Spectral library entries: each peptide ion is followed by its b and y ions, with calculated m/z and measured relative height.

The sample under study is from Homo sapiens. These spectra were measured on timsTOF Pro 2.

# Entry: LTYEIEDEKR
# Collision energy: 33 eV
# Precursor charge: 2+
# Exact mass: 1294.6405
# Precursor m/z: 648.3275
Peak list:
303.21;0.222 "y2"
378.20;0.249 "b3"
432.26;0.392 "y3"
507.24;0.413 "b4"
547.28;0.328 "y4"
620.33;0.132 "b5"
676.33;1.000 "y5"
749.37;0.291 "b6"
789.41;0.598 "y6"
864.40;0.254 "b7"
918.45;0.476 "y7"
993.44;0.058 "b8"
1081.52;0.116 "y8"
1182.56;0.053 "y9"

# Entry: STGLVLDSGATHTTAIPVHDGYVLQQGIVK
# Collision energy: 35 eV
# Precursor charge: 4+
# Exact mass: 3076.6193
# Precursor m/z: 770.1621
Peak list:
246.11;0.586 "b3"
359.19;1.000 "b4"
458.26;0.586 "b5"
544.35;0.474 "y5"
571.34;0.180 "b6"
672.40;0.398 "y6"
678.87;0.962 "y12²⁺"
686.37;0.308 "b7"
706.85;0.774 "b15²⁺"
763.40;0.090 "b16²⁺"
773.40;0.195 "b8"
776.93;0.511 "y14²⁺"
785.49;0.368 "y7"
884.56;0.180 "y8"
919.51;0.361 "y17²⁺"
970.04;0.316 "y18²⁺"
1002.51;0.075 "b11"
1038.57;0.256 "y19²⁺"
1047.62;0.271 "y9"
1089.09;0.526 "y20²⁺"
1097.54;0.301 "b22²⁺"
1104.64;0.428 "y10"
1124.61;0.338 "y21²⁺"
1153.12;0.398 "y22²⁺"
1203.62;0.241 "b24²⁺"
1219.67;0.301 "y11"
1254.15;0.556 "y24²⁺"

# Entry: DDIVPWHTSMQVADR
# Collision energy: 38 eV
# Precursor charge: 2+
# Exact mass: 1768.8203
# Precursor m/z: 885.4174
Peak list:
231.06;0.419 "b2"
344.15;1.000 "b3"
361.18;0.318 "y3"
443.21;0.296 "b4"
719.35;0.335 "y6"
726.35;0.313 "b6"
806.38;0.218 "y7"
863.40;0.357 "b7"
907.43;0.441 "y8"
964.45;0.318 "b8"
1044.49;0.296 "y9"
1182.52;0.346 "b10"
1230.57;0.262 "y10"
1327.62;0.274 "y11"
1595.72;0.129 "b14"

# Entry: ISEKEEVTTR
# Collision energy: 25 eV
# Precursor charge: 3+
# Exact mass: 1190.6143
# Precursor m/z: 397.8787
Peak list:
276.17;0.137 "y2"
377.21;0.254 "y3"
431.74;0.206 "y7²⁺"
476.28;0.659 "y4"
496.26;0.206 "y8²⁺"
539.77;0.693 "y9²⁺"
587.30;0.027 "b5"
605.33;0.904 "y5"
716.35;0.462 "b6"
734.37;1.000 "y6"
815.41;0.110 "b7"
862.46;0.499 "y7"
991.51;0.082 "y8"

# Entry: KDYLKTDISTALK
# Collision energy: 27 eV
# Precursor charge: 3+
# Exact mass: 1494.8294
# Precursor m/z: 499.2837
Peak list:
519.31;0.513 "y5"
520.28;0.479 "b4"
545.33;0.571 "y10²⁺"
626.86;1.000 "y11²⁺"
632.40;0.370 "y6"
648.37;0.185 "b5"
675.37;0.277 "b12²⁺"
684.37;0.773 "y12²⁺"
747.42;0.513 "y7"

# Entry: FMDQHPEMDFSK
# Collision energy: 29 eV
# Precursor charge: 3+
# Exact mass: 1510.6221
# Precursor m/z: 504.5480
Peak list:
234.14;0.212 "y2"
314.14;0.156 "y5²⁺"
381.21;0.262 "y3"
394.14;0.032 "b3"
427.19;0.262 "y7²⁺"
495.72;0.156 "y8²⁺"
496.24;0.509 "y4"
559.75;0.326 "y9²⁺"
617.26;0.359 "y10²⁺"
627.28;0.291 "y5"
659.26;0.203 "b5"
682.78;1.000 "y11²⁺"
683.27;0.424 "b11²⁺"
756.31;0.174 "b6"
756.32;0.209 "y6"
853.38;0.750 "y7"
990.43;0.185 "y8"
1016.40;0.132 "b8"
1118.49;0.032 "y9"
1131.42;0.156 "b9"
1233.52;0.029 "y10"

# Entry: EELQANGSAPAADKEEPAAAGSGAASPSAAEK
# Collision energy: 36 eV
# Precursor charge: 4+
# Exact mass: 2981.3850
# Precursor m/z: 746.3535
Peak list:
259.09;0.119 "b2"
301.66;0.372 "y6²⁺"
347.19;0.135 "y3"
372.18;0.131 "b3"
380.70;0.356 "y8²⁺"
418.23;0.080 "y4"
488.24;0.138 "y11²⁺"
500.24;0.147 "b4"
571.27;0.289 "b5"
587.79;0.160 "y14²⁺"
602.31;1.000 "y6"
623.31;0.276 "y15²⁺"
685.32;0.224 "b6"
689.35;0.202 "y7"
691.83;0.202 "b14²⁺"
736.35;0.279 "y17²⁺"
742.34;0.221 "b7"
760.38;0.574 "y8"
820.87;0.080 "b16²⁺"
829.37;0.032 "b8"
831.42;0.135 "y9"
869.40;0.205 "b17²⁺"
888.44;0.519 "y10"
900.41;0.070 "b9"
904.92;0.212 "b18²⁺"
940.44;0.189 "b19²⁺"
957.96;0.080 "y21²⁺"
975.47;0.151 "y11"
975.96;0.192 "b20²⁺"
997.46;0.196 "b10"
1004.47;0.141 "b21²⁺"
1032.50;0.170 "y12"
1042.00;0.077 "y23²⁺"
1047.98;0.070 "b22²⁺"
1076.49;0.035 "b23²⁺"
1103.53;0.032 "y13"
1112.01;0.202 "b24²⁺"
1239.57;0.138 "b27²⁺"
1342.66;0.032 "y16"

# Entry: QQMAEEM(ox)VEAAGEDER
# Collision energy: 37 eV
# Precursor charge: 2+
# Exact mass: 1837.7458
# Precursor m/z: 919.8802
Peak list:
257.12;0.585 "b2"
605.25;1.000 "y5"
747.33;0.649 "y7"
1092.43;0.106 "b9"
1234.51;0.245 "b11"
1251.52;0.351 "y11"
1291.53;0.234 "b12"

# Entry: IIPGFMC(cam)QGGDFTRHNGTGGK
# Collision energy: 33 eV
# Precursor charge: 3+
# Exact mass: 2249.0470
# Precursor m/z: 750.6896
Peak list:
227.18;0.851 "b2"
381.25;0.506 "b4"
528.32;0.287 "b5"
533.27;0.896 "y6"
623.80;0.655 "y12²⁺"
652.31;0.793 "y13²⁺"
670.33;0.689 "y7"
796.36;0.770 "y15²⁺"
861.88;0.644 "y16²⁺"
935.41;0.563 "y17²⁺"
963.92;0.805 "y18²⁺"
1012.45;1.000 "y19²⁺"
1068.99;0.678 "y20²⁺"
1074.54;0.689 "y10"
1431.67;0.632 "y14"

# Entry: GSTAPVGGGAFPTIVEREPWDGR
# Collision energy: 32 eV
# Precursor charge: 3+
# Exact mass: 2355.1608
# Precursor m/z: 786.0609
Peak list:
246.11;0.331 "b3"
317.15;0.391 "b4"
414.20;0.527 "b5"
513.27;0.314 "b6"
570.29;0.325 "b7"
572.28;0.408 "y9²⁺"
627.31;0.343 "b8"
630.30;0.266 "y5"
727.87;0.473 "y12²⁺"
755.37;0.426 "b10"
759.34;0.201 "y6"
801.41;0.308 "y13²⁺"
836.93;0.254 "y14²⁺"
865.44;0.497 "y15²⁺"
893.95;0.337 "y16²⁺"
902.44;0.331 "b11"
922.46;0.929 "y17²⁺"
971.99;0.533 "y18²⁺"
1020.52;1.000 "y19²⁺"
1063.02;0.355 "b21²⁺"
1454.74;0.243 "y12"